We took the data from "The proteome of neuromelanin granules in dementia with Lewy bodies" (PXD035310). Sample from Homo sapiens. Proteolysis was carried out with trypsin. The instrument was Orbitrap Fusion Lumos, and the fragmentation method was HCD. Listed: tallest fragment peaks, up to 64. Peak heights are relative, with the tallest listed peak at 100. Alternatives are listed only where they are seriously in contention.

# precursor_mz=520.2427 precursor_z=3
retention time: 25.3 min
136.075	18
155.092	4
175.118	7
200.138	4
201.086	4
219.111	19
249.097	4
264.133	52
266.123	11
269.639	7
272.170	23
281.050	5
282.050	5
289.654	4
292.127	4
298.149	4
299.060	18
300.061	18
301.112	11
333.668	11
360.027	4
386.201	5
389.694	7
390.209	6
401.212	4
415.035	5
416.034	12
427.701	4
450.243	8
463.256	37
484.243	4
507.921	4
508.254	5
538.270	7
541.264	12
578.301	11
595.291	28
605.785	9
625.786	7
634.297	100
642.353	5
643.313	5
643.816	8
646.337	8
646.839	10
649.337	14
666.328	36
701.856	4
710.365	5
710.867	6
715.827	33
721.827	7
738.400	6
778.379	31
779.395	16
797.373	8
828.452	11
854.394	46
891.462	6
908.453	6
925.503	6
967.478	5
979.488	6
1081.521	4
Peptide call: (cam)-AYGENIGYSEKDR
Est. probability: 0.70
Competing matches: none
Precursor neutral mass: 1557.706 Da
Labelled peaks: 175.118 -> y1, 797.373 -> y6, 854.394 -> y7, 427.701 -> y7++, 967.478 -> y8, 484.243 -> y8++, 1081.521 -> y9, 541.264 -> y9++, 605.785 -> y10++, 634.297 -> y11++, 715.827 -> y12++, 292.127 -> b2, 401.212 -> y3-NH3, 625.786 -> y11-NH3++, 264.133 -> a2, 301.112 -> internal-GEN, 136.075 -> immonium Y